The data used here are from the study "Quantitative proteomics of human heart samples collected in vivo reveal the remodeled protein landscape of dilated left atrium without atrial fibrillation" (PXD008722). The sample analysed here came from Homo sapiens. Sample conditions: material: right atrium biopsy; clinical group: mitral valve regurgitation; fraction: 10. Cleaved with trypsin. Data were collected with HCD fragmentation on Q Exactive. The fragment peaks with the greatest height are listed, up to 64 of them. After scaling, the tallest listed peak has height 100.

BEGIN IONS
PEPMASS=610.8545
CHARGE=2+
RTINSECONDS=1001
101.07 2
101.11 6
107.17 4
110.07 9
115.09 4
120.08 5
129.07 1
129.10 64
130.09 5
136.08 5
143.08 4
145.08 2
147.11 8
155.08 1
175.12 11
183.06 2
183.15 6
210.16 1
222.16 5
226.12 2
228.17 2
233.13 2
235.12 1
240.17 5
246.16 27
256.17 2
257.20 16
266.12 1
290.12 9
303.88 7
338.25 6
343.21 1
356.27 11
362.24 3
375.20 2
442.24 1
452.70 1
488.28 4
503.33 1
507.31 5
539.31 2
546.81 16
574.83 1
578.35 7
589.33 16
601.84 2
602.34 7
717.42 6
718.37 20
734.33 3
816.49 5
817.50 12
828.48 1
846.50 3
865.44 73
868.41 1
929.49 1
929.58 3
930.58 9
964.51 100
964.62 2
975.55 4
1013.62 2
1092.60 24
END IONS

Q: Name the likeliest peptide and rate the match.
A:
1) KKVFETLEAR - 99%

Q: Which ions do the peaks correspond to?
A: 101.11 -> a1 | 120.08 -> immonium F | 175.12 -> y1 | 228.17 -> internal-KV | 240.17 -> b2-17 | 246.16 -> y2 | 257.20 -> b2 | 338.25 -> b3-18 | 356.27 -> b3 | 375.20 -> y3 | 488.28 -> y4 | 503.33 -> b4 | 546.81 -> y9^2 | 589.33 -> y5 | 601.84 -> parent-18^2 | 602.34 -> parent-17^2 | 718.37 -> y6 | 846.50 -> b7 | 865.44 -> y7 | 964.51 -> y8 | 975.55 -> b8 | 1092.60 -> y9
Looks chimeric with: AAM[+15.9949]IVNQLSKK, 2+, precursor 609.85. Ions: 143.08 -> b2 | 147.11 -> y1 | 290.12 -> b3 | 362.24 -> y3 | 717.42 -> y6 | 816.49 -> y7 | 929.58 -> y8